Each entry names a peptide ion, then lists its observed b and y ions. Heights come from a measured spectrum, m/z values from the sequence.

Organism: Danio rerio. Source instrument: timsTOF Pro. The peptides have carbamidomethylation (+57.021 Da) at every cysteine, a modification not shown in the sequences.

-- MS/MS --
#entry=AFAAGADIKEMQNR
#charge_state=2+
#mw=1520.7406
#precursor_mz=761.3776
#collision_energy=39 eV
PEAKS
219.11 33 [b2]
289.16 13 [y2]
290.15 24 [b3]
361.19 7 [b4]
417.22 23 [y3]
418.21 28 [b5]
489.25 12 [b6]
548.26 33 [y4]
604.27 46 [b7]
677.30 41 [y5]
717.36 12 [b8]
805.40 100 [y6]
845.45 3 [b9]
918.48 17 [y7]
974.49 8 [b10]
1033.51 18 [y8]
1104.55 19 [y9]
1105.53 7 [b11]
1161.57 41 [y10]
1232.61 10 [y11]
1233.59 15 [b12]
1303.64 14 [y12]

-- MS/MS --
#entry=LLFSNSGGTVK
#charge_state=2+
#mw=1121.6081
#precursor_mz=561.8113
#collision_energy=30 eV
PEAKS
227.18 35 [b2]
246.18 85 [y2]
347.23 15 [y3]
374.24 46 [b3]
404.25 24 [y4]
461.27 80 [y5]
461.28 52 [b4]
548.30 45 [y6]
662.35 53 [y7]
662.35 61 [b6]
719.37 8 [b7]
749.38 57 [y8]
896.45 100 [y9]
1009.53 40 [y10]

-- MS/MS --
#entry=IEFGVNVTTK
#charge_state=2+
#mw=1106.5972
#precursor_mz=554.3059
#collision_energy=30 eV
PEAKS
243.13 100 [b2]
248.16 26 [y2]
349.21 68 [y3]
390.20 30 [b3]
447.22 8 [b4]
448.28 65 [y4]
546.29 20 [b5]
562.32 89 [y5]
661.39 38 [y6]
718.41 81 [y7]
759.40 41 [b7]
865.48 31 [y8]
961.50 8 [b9]
994.52 17 [y9]

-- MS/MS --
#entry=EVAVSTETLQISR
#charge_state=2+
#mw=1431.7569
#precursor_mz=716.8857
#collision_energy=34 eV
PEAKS
229.12 55 [b2]
262.15 49 [y2]
300.16 73 [b3]
375.24 47 [y3]
399.22 44 [b4]
486.26 46 [b5]
503.29 89 [y4]
587.30 8 [b6]
616.38 100 [y5]
716.35 35 [b7]
717.43 38 [y6]
817.39 22 [b8]
846.47 32 [y7]
930.48 10 [b9]
947.52 9 [y8]
1034.55 20 [y9]
1133.62 17 [y10]
1204.65 8 [y11]

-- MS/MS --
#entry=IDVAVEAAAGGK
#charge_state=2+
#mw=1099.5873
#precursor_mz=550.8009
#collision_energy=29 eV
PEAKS
229.12 42 [b2]
261.16 37 [y3]
328.19 76 [b3]
332.19 46 [y4]
399.22 40 [b4]
403.23 22 [y5]
474.27 24 [y6]
498.29 14 [b5]
603.31 73 [y7]
627.33 5 [b6]
698.37 15 [b7]
702.38 100 [y8]
773.42 75 [y9]
840.45 9 [b9]
872.48 33 [y10]
987.51 5 [y11]

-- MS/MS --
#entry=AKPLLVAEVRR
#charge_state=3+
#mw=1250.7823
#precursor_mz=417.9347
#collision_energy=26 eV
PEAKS
315.69 31 [y5^2]
365.22 16 [y6^2]
421.76 38 [y7^2]
430.29 19 [y3]
478.31 18 [y8^2]
526.83 100 [y9^2]
559.33 12 [y4]
630.37 23 [y5]
729.44 13 [y6]
842.52 17 [y7]
955.60 14 [y8]